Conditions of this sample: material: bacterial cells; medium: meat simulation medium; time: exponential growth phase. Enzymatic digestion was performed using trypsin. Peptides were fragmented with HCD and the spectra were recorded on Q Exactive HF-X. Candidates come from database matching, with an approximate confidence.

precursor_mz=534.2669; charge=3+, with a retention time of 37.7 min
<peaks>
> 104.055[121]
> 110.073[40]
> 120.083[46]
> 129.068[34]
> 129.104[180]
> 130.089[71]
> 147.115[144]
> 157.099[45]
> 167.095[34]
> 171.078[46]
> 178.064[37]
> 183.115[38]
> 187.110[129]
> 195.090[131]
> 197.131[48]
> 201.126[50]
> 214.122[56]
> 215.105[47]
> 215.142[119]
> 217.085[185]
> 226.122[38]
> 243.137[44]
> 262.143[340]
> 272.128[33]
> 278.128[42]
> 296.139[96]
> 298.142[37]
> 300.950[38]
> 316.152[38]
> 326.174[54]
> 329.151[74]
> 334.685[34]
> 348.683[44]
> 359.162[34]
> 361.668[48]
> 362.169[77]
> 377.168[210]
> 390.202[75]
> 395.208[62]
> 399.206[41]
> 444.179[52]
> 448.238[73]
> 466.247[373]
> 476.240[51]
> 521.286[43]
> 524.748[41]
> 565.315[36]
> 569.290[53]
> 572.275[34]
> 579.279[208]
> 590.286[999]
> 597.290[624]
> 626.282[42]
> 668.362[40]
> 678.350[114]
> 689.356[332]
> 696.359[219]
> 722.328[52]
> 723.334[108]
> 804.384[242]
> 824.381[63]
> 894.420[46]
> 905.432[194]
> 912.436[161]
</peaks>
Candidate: GHTVAMVTDVGGVDDK (prob. 99%)
Mods: none | Bond coverage: 13 of 15 | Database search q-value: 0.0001 | Protein match: BMP family ABC transporter substrate-binding protein (CKN69_12515, A0A2R8A1H4) | Taxon: Carnobacterium divergens | Neutral mass: 1599.779 Da
Fragment annotation: [(104.055, "Imm-M"), (110.073, "Imm-H"), (129.104, "y1-H2O"), (130.089, "y1-NH3"), (147.115, "y1"), (157.099, "int. VG"), (167.095, "a2"), (183.115, "int. TV-H2O"), (187.110, "int. DV-CO"), (195.090, "b2"), (201.126, "int. TV"), (214.122, "int. VGG"), (215.105, "int. DV"), (217.085, "int. TD"), (262.143, "y2"), (272.128, "int. DVG"), (278.128, "b3-H2O"), (296.139, "b3"), (298.142, "int. VTD-H2O"), (316.152, "int. VTD"), (329.151, "int. DVGG"), (348.683, "b7²⁺"), (359.162, "y3-H2O"), (377.168, "y3"), (390.202, "b8-H2O²⁺"), (395.208, "b4"), (399.206, "b8²⁺"), (448.238, "b5-H2O"), (466.247, "b5"), (476.240, "y4"), (569.290, "a6"), (572.275, "y6-H2O"), (579.279, "b6-H2O"), (590.286, "y6"), (597.290, "b6"), (668.362, "a7"), (678.350, "b7-H2O"), (689.356, "y7"), (696.359, "b7"), (804.384, "y8"), (894.420, "b9-H2O"), (905.432, "y9"), (912.436, "b9")]